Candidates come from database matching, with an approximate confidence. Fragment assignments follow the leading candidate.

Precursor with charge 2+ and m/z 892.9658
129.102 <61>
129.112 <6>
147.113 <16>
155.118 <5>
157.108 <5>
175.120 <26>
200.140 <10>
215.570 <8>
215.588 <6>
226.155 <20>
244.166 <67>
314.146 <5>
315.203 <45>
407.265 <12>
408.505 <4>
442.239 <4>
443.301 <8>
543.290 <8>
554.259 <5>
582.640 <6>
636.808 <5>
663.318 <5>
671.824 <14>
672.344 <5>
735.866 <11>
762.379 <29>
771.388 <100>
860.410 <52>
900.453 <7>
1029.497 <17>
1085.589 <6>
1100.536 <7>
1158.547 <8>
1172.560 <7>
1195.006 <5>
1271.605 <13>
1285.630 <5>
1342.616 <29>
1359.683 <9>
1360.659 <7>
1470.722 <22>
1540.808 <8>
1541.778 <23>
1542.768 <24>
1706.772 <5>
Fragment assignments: {"y1": 147.11, "y2": 244.17, "y3": 315.20, "y4": 443.30, "y11": 1085.59, "b9": 900.45, "b10": 1029.50, "b11": 1100.54, "b13": 1271.61, "b14": 1342.62, "b14^2": 671.82, "b15": 1470.72, "b15^2": 735.87, "b16": 1541.78, "b16^2": 771.39, "y1-18": 129.10, "y2-18": 226.16, "b6-17": 554.26, "b14-17^2": 663.32, "b16-18^2": 762.38, "a1": 129.11, "AK internal": 200.14, "AGNA internal": 314.15, "b16 13C": 1542.77}
Putative peptide: RAAGSQESLEAGNAKAPK
Match confidence: 99%
PTMs: none
Calculated mass: 1783.9177 Da
Cleavages seen: 9 of 17
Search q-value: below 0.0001
Protein's organism: Mus musculus
Observed mass: 1783.917 Da
Stretches of unproven order: R1-E7, S8-L9, G12-N13

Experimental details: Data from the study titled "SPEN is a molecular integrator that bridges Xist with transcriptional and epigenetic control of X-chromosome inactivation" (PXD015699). The sample analysed here came from Mus musculus. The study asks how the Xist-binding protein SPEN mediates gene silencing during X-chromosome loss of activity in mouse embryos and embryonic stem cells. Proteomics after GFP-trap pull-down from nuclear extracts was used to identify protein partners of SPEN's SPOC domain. Sample conditions: material: nuclear extract; extract: GFP-trap immunoprecipitate. The proteins had been digested by trypsin. Spectra were acquired by HCD fragmentation; the instrument was Q Exactive HF-X.